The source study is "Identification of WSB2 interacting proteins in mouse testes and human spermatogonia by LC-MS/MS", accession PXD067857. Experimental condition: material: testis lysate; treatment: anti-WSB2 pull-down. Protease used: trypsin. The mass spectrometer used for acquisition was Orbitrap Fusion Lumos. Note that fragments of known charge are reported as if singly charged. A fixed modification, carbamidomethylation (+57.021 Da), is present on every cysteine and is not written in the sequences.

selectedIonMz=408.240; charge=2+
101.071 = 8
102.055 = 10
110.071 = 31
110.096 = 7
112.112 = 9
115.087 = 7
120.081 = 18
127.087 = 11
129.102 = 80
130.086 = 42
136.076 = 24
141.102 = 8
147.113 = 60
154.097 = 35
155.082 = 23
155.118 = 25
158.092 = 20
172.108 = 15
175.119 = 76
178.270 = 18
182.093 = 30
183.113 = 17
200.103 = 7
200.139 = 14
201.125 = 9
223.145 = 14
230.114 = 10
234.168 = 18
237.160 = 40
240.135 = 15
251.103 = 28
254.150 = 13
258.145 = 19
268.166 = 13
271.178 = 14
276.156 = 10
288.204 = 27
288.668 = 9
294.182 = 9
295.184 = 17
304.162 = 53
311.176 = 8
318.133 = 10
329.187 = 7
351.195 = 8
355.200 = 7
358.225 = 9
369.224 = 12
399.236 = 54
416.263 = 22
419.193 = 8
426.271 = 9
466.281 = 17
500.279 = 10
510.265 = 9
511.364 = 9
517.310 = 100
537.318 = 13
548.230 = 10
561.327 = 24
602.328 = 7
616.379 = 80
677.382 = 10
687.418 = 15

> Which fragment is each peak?
y1 175.119; y2 288.204; y3 416.263; y4 517.310; y5 616.379; y6 687.418; b2 200.103; y1-NH3 158.092; b2-H2O 182.093; b5-H2O 510.265; a1 101.071; a2 172.108; a3 271.178; precursor-H2O(2+) 399.236

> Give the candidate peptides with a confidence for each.
QAVTQLR
Estimated confidence: very strong, 99%

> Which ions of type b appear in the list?
b2.

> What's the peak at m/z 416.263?
m/z 416.263 is assigned as y3, that is, the last 3 residues (QLR), charge 1+.

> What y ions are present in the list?
y1, y2, y3, y4, y5 and y6.